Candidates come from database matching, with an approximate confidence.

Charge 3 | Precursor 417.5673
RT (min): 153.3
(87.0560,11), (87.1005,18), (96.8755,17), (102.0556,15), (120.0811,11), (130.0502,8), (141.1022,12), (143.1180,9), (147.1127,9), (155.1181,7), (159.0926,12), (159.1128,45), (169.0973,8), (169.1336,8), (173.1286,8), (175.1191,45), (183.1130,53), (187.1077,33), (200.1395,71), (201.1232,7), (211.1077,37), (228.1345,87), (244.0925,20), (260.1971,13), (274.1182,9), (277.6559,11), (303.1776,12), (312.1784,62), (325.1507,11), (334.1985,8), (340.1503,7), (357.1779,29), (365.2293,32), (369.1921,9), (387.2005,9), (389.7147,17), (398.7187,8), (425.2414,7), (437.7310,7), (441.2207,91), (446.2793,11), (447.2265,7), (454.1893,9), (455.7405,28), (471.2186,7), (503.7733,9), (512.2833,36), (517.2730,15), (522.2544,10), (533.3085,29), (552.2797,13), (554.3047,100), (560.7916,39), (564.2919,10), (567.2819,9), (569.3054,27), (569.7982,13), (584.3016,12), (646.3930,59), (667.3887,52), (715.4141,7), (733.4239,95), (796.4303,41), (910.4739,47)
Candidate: IAQAAELLEHR (confidence 99%)
Modifications: none
Molecular formula: C54H91N17O17
Calculated mass: 1249.6779 Da
Precursor error: +1.7 ppm
Explained intensity: 34%
Cleavages seen: 7 of 10
Neutral mass: 1249.680 Da
Termini: one end was not made by the enzyme
Stretches of unproven order: A2-A5
Labelled peaks:
- y1, 175.1191
- y2, 312.1784
- y3, 441.2207
- y4, 554.3047
- y4 2+, 277.6559
- y5, 667.3887
- y5 2+, 334.1985
- y6, 796.4303
- y6 2+, 398.7187
- y10 2+, 569.3054
- b6, 584.3016
- y6-H2O 2+, 389.7147
- y10-NH3 2+, 560.7916
- b6-NH3, 567.2819
- imm(E), 102.0556

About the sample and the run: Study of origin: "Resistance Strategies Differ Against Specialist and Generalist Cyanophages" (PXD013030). Conditions of this sample: organism: Synechococcus; treatment: cyanophage infection. Digest: trypsin. The spectra come from Q Exactive, and fragmentation was by HCD.